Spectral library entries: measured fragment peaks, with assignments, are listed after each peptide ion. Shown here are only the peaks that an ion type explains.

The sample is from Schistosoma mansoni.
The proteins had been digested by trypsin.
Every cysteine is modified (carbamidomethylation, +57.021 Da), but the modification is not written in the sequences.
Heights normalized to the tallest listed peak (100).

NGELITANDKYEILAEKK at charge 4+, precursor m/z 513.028
147.112  42 <y1>
172.072  32 <b2>
275.208  48 <y2>
300.156  10 <internal GEL>
301.114  58 <b3>
329.182  10 <internal AEK>
457.281  9 <y4-H2O>
475.288  100 <y4>
588.372  63 <y5>
701.458  9 <y6>
830.497  20 <y7>
993.564  71 <y8>
Posterior probability: 0.99

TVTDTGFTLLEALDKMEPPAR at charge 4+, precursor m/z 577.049
173.092  3 <internal EA-CO>
173.128  57 <a2>
175.119  9 <y1>
185.128  3 <internal AL>
187.144  9 <internal TL-CO>
189.087  5 <internal TD-CO>
199.180  5 <internal LL-CO>
201.087  4 <internal EA>
201.123  14 <b2>
215.139  11 <internal TL>
217.082  9 <internal TD>
227.176  3 <internal LL>
244.128  7 <internal DK>
284.160  3 <b3-H2O>
288.134  3 <internal TGF-H2O>
300.119  2 <internal TDT-H2O>
306.145  4 <internal TGF>
314.171  8 <internal LEA>
318.130  3 <internal TDT>
343.209  9 <y3>
389.182  4 <internal KME>
422.251  2 <y4-H2O>
423.235  7 <y4-NH3>
427.255  3 <internal LLEA>
440.261  100 <y4>
504.211  6 <internal DKME>
551.293  3 <y5-H2O>
557.255  5 <b6-H2O>
569.305  20 <y5>
575.267  3 <b6>
700.344  41 <y6>
704.329  4 <b7-H2O>
722.333  2 <b7>
805.372  9 <b8-H2O>
823.380  4 <b8>
828.439  26 <y7>
918.455  4 <b9-H2O>
943.466  31 <y8>
1056.551  11 <y9>
1127.589  21 <y10>
1256.632  15 <y11>
1369.706  13 <y12>
1482.797  3 <y13>
Posterior probability: 0.99